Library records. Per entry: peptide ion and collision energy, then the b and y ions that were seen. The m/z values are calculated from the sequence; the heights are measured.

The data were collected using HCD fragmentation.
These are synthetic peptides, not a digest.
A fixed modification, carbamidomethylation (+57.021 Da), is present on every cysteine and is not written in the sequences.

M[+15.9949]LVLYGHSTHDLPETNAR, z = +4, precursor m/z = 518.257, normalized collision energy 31
175.119 6 y1
246.156 3 y2
261.127 17 b2
344.175 90 y6(2+)
360.195 30 b3
360.199 30 y3
424.201 10 b11(3+)
461.247 40 y4
461.896 2 b12(3+)
533.250 4 y14(3+)
570.943 3 b15(3+)
570.945 3 y15(3+)
590.289 36 y5
603.967 3 y16(3+)
620.799 6 y11(2+)
635.798 20 b11(2+)
687.342 100 y6
689.329 10 y12(2+)
692.340 3 b12(2+)
717.840 6 y13(2+)
799.371 16 y14(2+)
855.911 5 b15(2+)
855.913 5 y15(2+)
915.453 4 y8

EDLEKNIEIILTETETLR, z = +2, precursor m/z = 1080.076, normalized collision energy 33
175.119 12 y1
245.077 22 b2
358.161 16 b3
389.251 11 y3
487.203 10 b4
518.293 5 y4
615.298 5 b5
619.341 19 y5
729.341 19 b6
748.384 9 y6
836.978 19 y14(2+)
842.425 14 b7
849.431 33 y7
901.499 6 y15(2+)
962.515 51 y8
971.468 5 b8
1075.599 67 y9
1084.552 9 b9
1188.683 52 y10
1317.726 100 y11
1430.810 55 y12
1544.853 80 y13
1672.948 17 y14

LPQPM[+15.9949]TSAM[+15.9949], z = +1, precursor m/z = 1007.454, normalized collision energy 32
166.053 4 y1
211.144 7 b2
237.090 7 y2
324.122 6 y3
339.203 11 b3
425.170 11 y4
436.255 7 b4
583.291 10 b5
669.258 100 y6
684.339 6 b6
771.371 5 b7
797.317 5 y7
842.408 7 b8
894.370 12 y8

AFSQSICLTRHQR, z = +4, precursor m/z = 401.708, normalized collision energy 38
175.119 88 y1
219.113 21 b2
303.178 17 y2
349.196 19 y5(2+)
405.738 30 y6(2+)
440.236 35 y3
477.238 22 b12(3+)
485.754 100 y7(2+)
542.296 14 y8(2+)
585.812 41 y9(2+)
649.841 4 y10(2+)
693.357 4 y11(2+)

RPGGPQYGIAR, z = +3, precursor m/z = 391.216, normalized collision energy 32
175.119 28 y1
180.124 1 y3(2+)
184.606 1 b4(2+)
233.132 6 b5(2+)
246.156 16 y2
254.161 8 b2
297.161 4 b6(2+)
311.183 4 b3
359.240 27 y3
368.204 100 b4
378.693 1 b7(2+)
407.204 1 b8(2+)
416.262 69 y4
465.257 6 b5
579.325 49 y5
593.315 31 b6
707.383 4 y6
756.379 1 b7
813.400 2 b8